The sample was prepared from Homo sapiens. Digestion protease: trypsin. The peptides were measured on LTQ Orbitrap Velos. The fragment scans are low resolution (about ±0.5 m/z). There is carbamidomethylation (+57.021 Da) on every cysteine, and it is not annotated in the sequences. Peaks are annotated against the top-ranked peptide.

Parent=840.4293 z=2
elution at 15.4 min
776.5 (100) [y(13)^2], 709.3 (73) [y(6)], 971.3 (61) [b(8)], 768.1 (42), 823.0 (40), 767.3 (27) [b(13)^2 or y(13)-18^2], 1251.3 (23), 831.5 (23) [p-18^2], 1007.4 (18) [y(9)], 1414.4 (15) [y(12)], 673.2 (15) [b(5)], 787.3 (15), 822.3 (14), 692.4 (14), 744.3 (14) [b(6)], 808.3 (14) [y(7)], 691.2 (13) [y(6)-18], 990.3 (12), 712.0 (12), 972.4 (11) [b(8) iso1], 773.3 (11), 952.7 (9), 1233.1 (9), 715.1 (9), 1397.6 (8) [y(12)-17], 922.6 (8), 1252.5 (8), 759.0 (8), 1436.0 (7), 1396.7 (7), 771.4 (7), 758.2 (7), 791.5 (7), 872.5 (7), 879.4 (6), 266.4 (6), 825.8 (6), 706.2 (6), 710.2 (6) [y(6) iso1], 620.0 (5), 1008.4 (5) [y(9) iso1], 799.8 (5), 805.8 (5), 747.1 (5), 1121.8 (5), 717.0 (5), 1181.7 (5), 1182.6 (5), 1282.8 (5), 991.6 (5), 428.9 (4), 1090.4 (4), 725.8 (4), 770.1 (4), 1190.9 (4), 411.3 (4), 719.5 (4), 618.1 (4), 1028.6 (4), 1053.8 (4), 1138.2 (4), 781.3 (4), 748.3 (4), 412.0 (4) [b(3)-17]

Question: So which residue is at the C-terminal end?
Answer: K (lysine).

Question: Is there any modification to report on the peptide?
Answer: None to report.

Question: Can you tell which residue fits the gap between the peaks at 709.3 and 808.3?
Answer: Peak-to-peak difference 99.0; matches valine (V), residue mass 99.1.

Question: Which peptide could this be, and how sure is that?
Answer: KHYEDAQVPLTNHK
Conf.: almost certain

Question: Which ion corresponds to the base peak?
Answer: Ion: y(13)^2. m/z: 776.5. Corresponds to the last 13 residues (HYEDAQVPLTNHK), charge 2+.

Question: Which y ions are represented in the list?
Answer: y6, y7, y9, y12 and y13.

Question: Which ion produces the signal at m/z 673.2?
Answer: Assignment for m/z 673.2: b(5), i.e. the first 5 residues (KHYED), charge 1+.